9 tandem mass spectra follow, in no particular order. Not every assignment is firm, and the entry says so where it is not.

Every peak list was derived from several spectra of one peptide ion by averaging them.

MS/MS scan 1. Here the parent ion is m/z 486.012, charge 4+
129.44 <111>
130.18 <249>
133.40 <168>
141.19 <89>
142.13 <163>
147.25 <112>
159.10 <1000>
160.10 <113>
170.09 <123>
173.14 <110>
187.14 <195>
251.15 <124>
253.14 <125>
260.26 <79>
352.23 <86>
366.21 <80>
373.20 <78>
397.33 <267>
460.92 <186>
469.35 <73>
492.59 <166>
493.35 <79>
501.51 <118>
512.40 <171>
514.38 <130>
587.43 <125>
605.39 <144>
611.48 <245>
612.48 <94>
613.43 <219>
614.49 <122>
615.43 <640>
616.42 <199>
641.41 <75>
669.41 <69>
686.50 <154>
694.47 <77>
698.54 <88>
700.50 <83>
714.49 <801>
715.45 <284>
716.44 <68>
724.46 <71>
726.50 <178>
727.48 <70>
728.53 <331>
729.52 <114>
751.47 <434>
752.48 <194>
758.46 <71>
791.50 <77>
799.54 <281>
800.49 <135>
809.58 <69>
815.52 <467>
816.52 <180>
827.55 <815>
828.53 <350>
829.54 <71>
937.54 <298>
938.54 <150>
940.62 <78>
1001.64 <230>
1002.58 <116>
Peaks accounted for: 147.25 [y1] | 260.26 [y2] | 397.33 [y3] | 512.40 [y4] | 611.48 [y5] | 758.46 [y6] | 815.52 [y7] | 1001.64 [y8] | 501.51 [y8^2+] | 827.55 [b7] | 940.62 [b8] | 130.18 [y1-NH3] | 469.35 [b4-NH3] | 809.58 [b7-H2O] | 700.50 [a6] | 799.54 [a7] | 728.53 [b6 or y12^2+] | 159.10 [imm(W)] | 612.48 [y5 13C] | 816.52 [y7 13C] | 828.53 [b7 13C] | 1002.58 [y8 13C]
Potential peptides:
#1 ITDRLEVIWGM(ox)VDHLK, probability 95%
Molecular formula: C87H141N23O25S
Theoretical neutral mass: 1940.0190 Da
Bond coverage: 9 of 15

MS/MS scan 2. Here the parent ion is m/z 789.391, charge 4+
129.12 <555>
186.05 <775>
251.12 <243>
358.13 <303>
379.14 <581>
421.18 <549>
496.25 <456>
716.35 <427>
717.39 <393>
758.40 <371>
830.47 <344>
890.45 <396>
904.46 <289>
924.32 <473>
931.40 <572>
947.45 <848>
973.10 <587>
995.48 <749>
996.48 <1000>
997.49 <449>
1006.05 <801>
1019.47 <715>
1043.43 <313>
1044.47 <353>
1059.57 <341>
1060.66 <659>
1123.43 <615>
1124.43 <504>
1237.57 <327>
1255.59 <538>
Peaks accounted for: 421.18 [y3] | 924.32 [y7] | 995.48 [y8] | 1123.43 [y9] | 358.13 [b3] | 890.45 [b8] | 947.45 [b9] | 1237.57 [b23^2+] | 129.12 [y1-H2O] | 1124.43 [y9 13C]
Potential peptides:
#1 IMIHQPLGGAQGQETDLEIQANEM(ox)LHHK, probability 85%
Molecular formula: C134H216N40O44S2
Theoretical neutral mass: 3153.5336 Da
Bond coverage: 8 of 27

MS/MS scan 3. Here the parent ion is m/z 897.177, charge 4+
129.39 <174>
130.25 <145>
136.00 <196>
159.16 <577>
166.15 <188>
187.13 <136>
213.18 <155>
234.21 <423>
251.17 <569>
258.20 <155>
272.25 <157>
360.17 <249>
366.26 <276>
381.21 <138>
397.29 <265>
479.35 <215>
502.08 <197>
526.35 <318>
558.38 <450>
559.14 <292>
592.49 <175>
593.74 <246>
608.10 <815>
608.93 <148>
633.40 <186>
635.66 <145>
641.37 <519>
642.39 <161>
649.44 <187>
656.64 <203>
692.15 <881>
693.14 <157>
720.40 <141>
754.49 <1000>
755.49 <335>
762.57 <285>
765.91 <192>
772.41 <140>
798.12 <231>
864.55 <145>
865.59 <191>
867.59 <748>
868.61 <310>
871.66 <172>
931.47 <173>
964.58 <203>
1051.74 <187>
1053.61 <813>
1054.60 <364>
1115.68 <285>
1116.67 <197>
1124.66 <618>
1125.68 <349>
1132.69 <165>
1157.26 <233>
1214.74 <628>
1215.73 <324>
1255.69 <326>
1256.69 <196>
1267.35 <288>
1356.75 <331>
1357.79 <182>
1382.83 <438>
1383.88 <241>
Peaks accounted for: 234.21 [y2] | 397.29 [y3] | 526.35 [y4] | 641.37 [y5] | 754.49 [y6] | 867.59 [y7] | 1053.61 [y8] | 1124.66 [y9] | 1255.69 [y10] | 1356.75 [y11] | 251.17 [b2] | 366.26 [b3] | 479.35 [b4] | 592.49 [b5] | 649.44 [b6] | 762.57 [b7] | 1115.68 [b10] | 558.38 [b10^2+] | 1214.74 [b11] | 608.10 [b11^2+] | 656.64 [b12^2+] | 1382.83 [b13] | 692.15 [b13^2+] | 798.12 [b15^2+] | 871.66 [b16^2+] | 1051.74 [b20^2+] | 1267.35 [b24^2+] | 1157.26 [b22-H2O^2+] | 159.16 [imm(W)] | 642.39 [y5 13C] | 755.49 [y6 13C] | 868.61 [y7 13C] | 1054.60 [y8 13C] | 1116.67 [b10 13C] | 1125.68 [y9 13C] | 1215.73 [b11 13C] | 1256.69 [y10 13C] | 1357.79 [y11 13C] | 1383.88 [b13 13C]
Potential peptides:
#1 IHDLIGIHTDVPAPDM(ox)GTN(deam)SQTMAWILDEYSK, probability 70%
#2 IHDLIGIHTDVPAPDM(ox)GTNSQ(deam)TMAWILDEYSK, probability 25%

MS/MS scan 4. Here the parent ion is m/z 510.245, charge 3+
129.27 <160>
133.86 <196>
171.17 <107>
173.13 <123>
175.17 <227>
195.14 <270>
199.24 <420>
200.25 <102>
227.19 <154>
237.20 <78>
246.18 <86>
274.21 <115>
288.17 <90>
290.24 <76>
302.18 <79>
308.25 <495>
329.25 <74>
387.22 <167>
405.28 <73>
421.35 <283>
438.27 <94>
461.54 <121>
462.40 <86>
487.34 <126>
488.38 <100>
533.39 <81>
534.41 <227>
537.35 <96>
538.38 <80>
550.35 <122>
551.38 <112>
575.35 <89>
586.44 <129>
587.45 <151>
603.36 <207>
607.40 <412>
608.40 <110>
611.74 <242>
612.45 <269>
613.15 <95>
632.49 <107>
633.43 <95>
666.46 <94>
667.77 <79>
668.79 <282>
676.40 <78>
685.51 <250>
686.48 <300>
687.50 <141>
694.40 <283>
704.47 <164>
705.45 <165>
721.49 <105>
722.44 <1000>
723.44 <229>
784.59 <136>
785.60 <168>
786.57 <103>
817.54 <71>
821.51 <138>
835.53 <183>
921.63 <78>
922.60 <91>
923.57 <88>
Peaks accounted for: 175.17 [y1] | 274.21 [y2] | 421.35 [y3] | 550.35 [y4] | 607.40 [y5] | 722.44 [y6] | 835.53 [y7] | 667.77 [y11^2+] | 195.14 [b2] | 308.25 [b3] | 405.28 [b4] | 534.41 [b5] | 694.40 [b6] | 533.39 [y4-NH3] | 705.45 [y6-NH3] | 817.54 [y7-H2O] | 290.24 [b3-H2O] | 676.40 [b6-H2O] | 608.40 [y5 13C] | 723.44 [y6 13C]
Potential peptides:
#1 GHLPEC(cam)LN(deam)GEFVR, probability 99%
Molecular formula: C66H101N19O21S
Theoretical neutral mass: 1527.7140 Da
Bond coverage: 11 of 12

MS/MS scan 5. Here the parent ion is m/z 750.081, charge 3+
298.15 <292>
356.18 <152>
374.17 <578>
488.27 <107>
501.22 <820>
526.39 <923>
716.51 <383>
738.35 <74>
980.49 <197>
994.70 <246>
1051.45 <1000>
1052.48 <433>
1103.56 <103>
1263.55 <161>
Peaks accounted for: 526.39 [y10^2+] | 716.51 [y14^2+] | 994.70 [y19^2+] | 374.17 [b3] | 356.18 [b3-H2O] | 1051.45 [y10 or y20^2+]
Potential peptides:
#1 FILLAMQGLPLPIHGDGSNVR, probability 60%

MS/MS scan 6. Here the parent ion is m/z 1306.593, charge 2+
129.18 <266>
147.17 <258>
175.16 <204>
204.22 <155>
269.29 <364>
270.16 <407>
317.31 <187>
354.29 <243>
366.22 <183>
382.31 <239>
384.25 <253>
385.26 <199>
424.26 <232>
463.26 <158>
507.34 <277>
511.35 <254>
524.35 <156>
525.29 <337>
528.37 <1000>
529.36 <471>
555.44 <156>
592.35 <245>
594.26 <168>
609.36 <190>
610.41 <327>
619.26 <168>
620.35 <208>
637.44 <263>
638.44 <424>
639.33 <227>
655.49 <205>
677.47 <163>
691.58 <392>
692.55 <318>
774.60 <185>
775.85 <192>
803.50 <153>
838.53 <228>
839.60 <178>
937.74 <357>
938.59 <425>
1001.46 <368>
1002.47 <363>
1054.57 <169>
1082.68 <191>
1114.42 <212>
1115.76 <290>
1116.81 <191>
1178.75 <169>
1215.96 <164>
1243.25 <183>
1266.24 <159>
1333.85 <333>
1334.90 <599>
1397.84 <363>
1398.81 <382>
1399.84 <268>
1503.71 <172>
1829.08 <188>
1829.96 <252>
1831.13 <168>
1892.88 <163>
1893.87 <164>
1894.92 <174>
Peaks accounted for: 147.17 [y1] | 317.31 [y3] | 528.37 [y5] | 691.58 [y6] | 838.53 [y7] | 1001.46 [y8] | 1397.84 [y11] | 270.16 [b3] | 655.49 [b7] | 129.18 [y1-H2O] | 511.35 [y5-NH3] | 424.26 [b5-NH3] | 524.35 [b6-H2O] | 525.29 [b6-NH3] | 637.44 [b7-H2O] | 529.36 [y5 13C] | 1398.81 [y11 13C]
Potential peptides:
#1 GPDGNTIGPSM(ox)GN(deam)PWIYM(ox)YPNGLK, probability 55%
#2 GPDGNTIGPSM(ox)GNPWIYM(ox)YPN(deam)GLK, probability 30%

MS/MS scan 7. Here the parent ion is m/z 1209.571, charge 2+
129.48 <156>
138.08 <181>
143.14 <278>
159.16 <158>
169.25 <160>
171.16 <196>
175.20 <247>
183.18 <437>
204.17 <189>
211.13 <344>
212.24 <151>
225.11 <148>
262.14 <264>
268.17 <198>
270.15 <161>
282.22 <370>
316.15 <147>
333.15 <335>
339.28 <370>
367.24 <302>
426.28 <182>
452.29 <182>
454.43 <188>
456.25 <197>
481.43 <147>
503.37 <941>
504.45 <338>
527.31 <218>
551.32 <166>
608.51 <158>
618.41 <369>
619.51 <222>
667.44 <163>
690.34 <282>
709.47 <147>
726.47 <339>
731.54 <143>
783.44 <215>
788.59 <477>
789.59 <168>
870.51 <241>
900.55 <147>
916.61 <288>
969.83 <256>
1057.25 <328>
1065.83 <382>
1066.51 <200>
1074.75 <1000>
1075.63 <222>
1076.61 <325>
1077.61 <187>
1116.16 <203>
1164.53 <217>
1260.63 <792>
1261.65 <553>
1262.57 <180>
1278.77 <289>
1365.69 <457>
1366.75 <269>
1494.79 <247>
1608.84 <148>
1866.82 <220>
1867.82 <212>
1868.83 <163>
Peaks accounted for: 175.20 [y1] | 262.14 [y2] | 333.15 [y3] | 503.37 [y5] | 618.41 [y6] | 731.54 [y7] | 788.59 [y8] | 916.61 [y9] | 1076.61 [y10] | 1278.77 [y11] | 1365.69 [y12] | 1494.79 [y13] | 1608.84 [y14] | 171.16 [b2] | 270.15 [b3] | 367.24 [b4] | 551.32 [b6] | 608.51 [b7] | 316.15 [y3-NH3] | 143.14 [a2] | 339.28 [a4] | 452.29 [a5] | 667.44 [a8] | 504.45 [y5 13C] | 789.59 [y8 13C] | 1077.61 [y10 13C] | 1366.75 [y12 13C]
Potential peptides:
#1 GLVPLAGSN(deam)NESW(ox)C(cam)QGLDGLASR, probability 85%
#2 GLVPLAGSNN(deam)ESW(ox)C(cam)QGLDGLASR, probability 10%
Molecular formula: C101H160N30O37S
Theoretical neutral mass: 2417.1281 Da
Bond coverage: 18 of 22

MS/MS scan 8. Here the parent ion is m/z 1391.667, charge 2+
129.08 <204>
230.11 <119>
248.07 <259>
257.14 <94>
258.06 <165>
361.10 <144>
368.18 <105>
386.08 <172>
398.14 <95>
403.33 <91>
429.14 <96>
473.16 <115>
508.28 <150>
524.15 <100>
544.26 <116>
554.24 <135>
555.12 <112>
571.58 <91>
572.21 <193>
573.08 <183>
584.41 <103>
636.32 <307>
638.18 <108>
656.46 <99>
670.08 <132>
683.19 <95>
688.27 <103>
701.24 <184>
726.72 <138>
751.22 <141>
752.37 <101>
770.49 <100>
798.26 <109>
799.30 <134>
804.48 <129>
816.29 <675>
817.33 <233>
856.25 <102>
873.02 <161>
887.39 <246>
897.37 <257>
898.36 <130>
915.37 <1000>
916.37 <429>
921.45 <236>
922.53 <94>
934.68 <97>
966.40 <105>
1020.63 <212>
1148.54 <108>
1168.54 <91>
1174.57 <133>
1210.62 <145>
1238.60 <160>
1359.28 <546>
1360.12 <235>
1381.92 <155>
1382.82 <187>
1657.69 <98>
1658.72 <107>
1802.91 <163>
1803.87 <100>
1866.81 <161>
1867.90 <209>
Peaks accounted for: 248.07 [y2] | 361.10 [y3] | 508.28 [y4] | 636.32 [y5] | 751.22 [y6] | 921.45 [y8] | 1020.63 [y9] | 1238.60 [y11] | 1867.90 [y17] | 934.68 [y17^2+] | 257.14 [b2] | 386.08 [b3] | 473.16 [b4] | 572.21 [b5] | 701.24 [b6] | 816.29 [b7] | 915.37 [b8] | 129.08 [y1-H2O] | 230.11 [y2-H2O] | 368.18 [b3-H2O] | 554.24 [b5-H2O] | 683.19 [b6-H2O] | 798.26 [b7-H2O] | 799.30 [b7-NH3] | 897.37 [b8-H2O] | 544.26 [a5] | 887.39 [a8] | 1382.82 [precursor-H2O^2+] | 817.33 [b7 13C] | 916.37 [b8 13C] | 922.53 [y8 13C]
Potential peptides:
#1 KQESVEDVPC(cam)GN(deam)TVAM(ox)VGLDQFITK, probability 99%
Molecular formula: C118H192N30O43S2
Theoretical neutral mass: 2781.3201 Da
Bond coverage: 15 of 24

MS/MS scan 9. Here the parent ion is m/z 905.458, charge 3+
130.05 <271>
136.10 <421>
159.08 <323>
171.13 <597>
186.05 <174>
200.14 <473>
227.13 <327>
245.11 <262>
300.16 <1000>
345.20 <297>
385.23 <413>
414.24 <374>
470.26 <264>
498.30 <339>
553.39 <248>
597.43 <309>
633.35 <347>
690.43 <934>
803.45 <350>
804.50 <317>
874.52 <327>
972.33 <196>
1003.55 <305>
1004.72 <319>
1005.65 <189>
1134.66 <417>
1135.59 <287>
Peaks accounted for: 633.35 [y6] | 690.43 [y7] | 803.45 [y8] | 874.52 [y9] | 1003.55 [y10] | 1134.66 [y11] | 171.13 [b2] | 300.16 [b3] | 597.43 [b6] | 130.05 [y1-NH3] | 345.20 [y3-NH3] | 385.23 [a4] | 498.30 [a5] | 1135.59 [y11 13C]
Potential peptides:
#1 GIELIASEN(deam)FTSFAVMEALGSALTNK, probability 90%
Molecular formula: C120H192N28O41S
Theoretical neutral mass: 2713.3520 Da
Bond coverage: 9 of 25

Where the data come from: Species sampled: Zea mays. MS/MS fragmentation: HCD. Fragments were measured at unit resolution, so match them within 0.5 m/z.